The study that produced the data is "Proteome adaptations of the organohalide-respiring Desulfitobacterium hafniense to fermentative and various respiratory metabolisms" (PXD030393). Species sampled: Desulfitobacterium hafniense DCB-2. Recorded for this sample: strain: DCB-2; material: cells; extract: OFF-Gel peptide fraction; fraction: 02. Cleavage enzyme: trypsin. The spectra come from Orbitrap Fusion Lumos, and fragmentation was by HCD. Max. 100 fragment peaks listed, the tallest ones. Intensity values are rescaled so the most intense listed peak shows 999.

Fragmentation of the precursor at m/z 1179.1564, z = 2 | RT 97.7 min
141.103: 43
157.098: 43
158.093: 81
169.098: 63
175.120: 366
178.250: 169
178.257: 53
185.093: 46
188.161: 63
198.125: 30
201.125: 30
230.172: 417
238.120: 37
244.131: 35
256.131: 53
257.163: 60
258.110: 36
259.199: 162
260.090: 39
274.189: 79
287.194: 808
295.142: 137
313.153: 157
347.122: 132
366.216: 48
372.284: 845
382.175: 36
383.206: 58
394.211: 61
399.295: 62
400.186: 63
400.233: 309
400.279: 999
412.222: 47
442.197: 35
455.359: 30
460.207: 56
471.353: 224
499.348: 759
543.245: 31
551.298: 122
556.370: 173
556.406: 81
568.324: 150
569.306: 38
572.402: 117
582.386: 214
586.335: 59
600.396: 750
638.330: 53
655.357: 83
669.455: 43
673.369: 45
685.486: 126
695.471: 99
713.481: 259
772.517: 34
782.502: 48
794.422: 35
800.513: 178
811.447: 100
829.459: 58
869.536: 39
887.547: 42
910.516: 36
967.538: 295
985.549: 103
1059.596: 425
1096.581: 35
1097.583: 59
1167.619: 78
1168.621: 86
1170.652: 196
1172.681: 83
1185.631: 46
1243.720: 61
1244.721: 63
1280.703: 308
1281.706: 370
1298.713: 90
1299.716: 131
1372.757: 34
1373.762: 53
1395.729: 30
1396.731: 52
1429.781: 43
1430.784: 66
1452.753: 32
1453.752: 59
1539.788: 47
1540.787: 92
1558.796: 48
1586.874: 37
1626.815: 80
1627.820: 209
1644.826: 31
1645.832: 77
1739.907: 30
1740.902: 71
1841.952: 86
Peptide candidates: {"[TMT6plex]-GIVTISSGDIAEGVGVSP[Oxidation]AQVR": "70%"}
Precursor neutral mass: 2356.298 Da
What each peak is:
157.098  internal GV
158.093  y1-NH3
175.120  y1
185.093  internal P[Oxidation]A
201.125  internal VT
230.172  whole tag
244.131  internal GVS
257.163  y2-NH3
258.110  internal AEG
259.199  a1
260.090  internal SGD
274.189  y2
287.194  b1
313.153  internal P[Oxidation]AQ
347.122  internal SSGD
372.284  a2
400.186  internal SP[Oxidation]AQ
400.279  b2
412.222  internal P[Oxidation]AQV
471.353  a3
499.348  b3
569.306  y5-NH3
572.402  a4
582.386  b4-H2O
586.335  y5
600.396  b4
655.357  y6-H2O
673.369  y6
685.486  a5
695.471  b5-H2O
713.481  b5
772.517  a6
782.502  b6-H2O
800.513  b6
811.447  y8-H2O
829.459  y8
869.536  b7-H2O
887.547  b7
910.516  y9-H2O
967.538  y10-H2O
985.549  y10
1059.596  b9
1096.581  y11-H2O
1167.619  y12-H2O
1168.621  y12-H2O iso1
1170.652  precursor-NH3 2+
1172.681  b10
1185.631  y12
1243.720  b11
1244.721  b11 iso1
1280.703  y13-H2O
1281.706  y13-H2O iso1
1298.713  y13
1299.716  y13 iso1
1372.757  b12
1373.762  b12 iso1
1395.729  y14-H2O
1429.781  b13
1430.784  b13 iso1
1452.753  y15-H2O
1539.788  y16-H2O
1626.815  y17-H2O
1644.826  y17
1739.907  y18-H2O
1740.902  y18-NH3
1841.952  y19-NH3